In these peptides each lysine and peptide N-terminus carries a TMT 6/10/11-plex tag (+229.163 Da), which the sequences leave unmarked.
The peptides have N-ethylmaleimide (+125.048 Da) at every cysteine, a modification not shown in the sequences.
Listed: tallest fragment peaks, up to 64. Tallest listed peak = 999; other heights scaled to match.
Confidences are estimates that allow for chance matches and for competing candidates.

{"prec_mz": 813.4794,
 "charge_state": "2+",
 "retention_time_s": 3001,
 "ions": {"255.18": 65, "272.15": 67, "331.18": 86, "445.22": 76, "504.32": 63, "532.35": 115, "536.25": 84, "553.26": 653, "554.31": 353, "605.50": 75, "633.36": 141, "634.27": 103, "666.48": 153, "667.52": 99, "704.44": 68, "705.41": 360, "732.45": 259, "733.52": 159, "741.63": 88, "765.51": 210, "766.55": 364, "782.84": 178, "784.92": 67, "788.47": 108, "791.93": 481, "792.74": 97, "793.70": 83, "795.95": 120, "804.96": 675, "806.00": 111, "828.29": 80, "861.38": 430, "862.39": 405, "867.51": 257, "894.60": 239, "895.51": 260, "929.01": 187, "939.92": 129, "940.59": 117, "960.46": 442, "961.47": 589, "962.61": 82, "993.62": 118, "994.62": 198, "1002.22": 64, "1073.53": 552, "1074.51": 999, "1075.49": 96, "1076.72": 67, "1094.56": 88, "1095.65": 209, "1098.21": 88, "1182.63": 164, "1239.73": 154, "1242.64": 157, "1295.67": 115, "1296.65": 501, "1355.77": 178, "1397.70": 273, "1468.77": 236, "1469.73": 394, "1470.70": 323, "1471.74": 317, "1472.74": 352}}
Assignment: TGGSTVEVIPALPR 99%
Modified residues: only the fixed ones; Monoisotopic mass: 1624.9351 Da; Explained intensity: 34%; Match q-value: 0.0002; Taxon: Mus musculus; Neutral mass: 1624.944 Da; Order not fixed by the main ion series: P10-L12, P13-R14
Assigned peaks: y2-NH3 = 255.18 | y2 = 272.15 | b1 = 331.18 | b3 = 445.22 | a4 = 504.32 | b4 = 532.35 | y5-NH3 = 536.25 | y5 = 553.26 | b5 = 633.36 | y6 = 666.48 | a6 = 704.44 | b6 = 732.45 | b6 13C = 733.52 | y7 = 765.51 | precursor-H2O 2+ = 804.96 | b7 = 861.38 | y8 = 894.60 | b8 = 960.46 | y9 = 993.62 | b9 = 1073.53 | y10 = 1094.56 | y13 = 1295.67

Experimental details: Taxonomy: Mus musculus. Enzyme used for proteolysis: trypsin. Acquisition details: instrument LTQ Orbitrap Velos, fragmentation CID. Fragment masses are of low resolution, good to about 0.5 m/z.